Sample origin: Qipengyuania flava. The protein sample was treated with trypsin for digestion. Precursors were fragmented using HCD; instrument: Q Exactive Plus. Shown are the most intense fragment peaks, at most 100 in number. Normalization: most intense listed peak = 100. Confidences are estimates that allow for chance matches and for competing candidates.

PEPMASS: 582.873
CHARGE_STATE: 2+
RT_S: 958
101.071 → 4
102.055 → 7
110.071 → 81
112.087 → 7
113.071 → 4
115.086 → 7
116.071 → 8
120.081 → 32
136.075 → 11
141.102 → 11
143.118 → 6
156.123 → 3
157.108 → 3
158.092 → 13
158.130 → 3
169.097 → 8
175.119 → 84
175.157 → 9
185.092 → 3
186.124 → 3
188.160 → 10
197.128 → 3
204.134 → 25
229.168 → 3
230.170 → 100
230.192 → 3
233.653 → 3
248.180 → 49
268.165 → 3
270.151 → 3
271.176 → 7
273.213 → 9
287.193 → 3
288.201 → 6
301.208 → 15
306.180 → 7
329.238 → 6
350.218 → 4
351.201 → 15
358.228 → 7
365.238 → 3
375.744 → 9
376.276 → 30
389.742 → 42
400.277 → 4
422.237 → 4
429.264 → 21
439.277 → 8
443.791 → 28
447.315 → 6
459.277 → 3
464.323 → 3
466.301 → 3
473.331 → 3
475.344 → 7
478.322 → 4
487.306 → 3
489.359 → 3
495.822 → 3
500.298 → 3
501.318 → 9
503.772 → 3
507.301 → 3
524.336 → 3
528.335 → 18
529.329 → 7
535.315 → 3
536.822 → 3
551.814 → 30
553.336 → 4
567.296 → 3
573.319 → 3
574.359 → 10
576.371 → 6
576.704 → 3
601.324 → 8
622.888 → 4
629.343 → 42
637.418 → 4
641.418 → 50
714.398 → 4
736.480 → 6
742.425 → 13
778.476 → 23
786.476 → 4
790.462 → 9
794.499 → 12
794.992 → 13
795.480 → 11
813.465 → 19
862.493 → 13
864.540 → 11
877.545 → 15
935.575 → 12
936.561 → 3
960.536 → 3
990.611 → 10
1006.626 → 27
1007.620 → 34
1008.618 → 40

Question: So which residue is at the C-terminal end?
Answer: R, that is, arginine.

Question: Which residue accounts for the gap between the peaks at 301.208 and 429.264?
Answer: The step is 128.056; glutamine (Q) has residue mass 128.059 and matches it.

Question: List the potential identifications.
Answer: (tmt)-AQVLHVLR
Assignment confidence: very strong, 99%

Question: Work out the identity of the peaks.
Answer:
* 101.071 = imm Q
* 110.071 = imm H
* 112.087 = imm R-NH3
* 157.108 = y1-H2O
* 158.092 = y1-NH3
* 175.119 = y1
* 230.170 = tag ion
* 271.176 = y2-NH3
* 273.213 = a1
* 288.201 = y2
* 301.208 = b1
* 350.218 = internal VLH
* 389.742 = b5 2+
* 429.264 = b2
* 439.277 = b6 2+
* 487.306 = b7-NH3 2+
* 495.822 = b7 2+
* 507.301 = y4-NH3
* 524.336 = y4
* 528.335 = b3
* 574.359 = precursor-NH3 2+
* 637.418 = y5
* 641.418 = b4
* 736.480 = y6
* 778.476 = b5
* 864.540 = y7
* 877.545 = b6
* 990.611 = b7

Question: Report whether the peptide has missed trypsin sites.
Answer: No, none.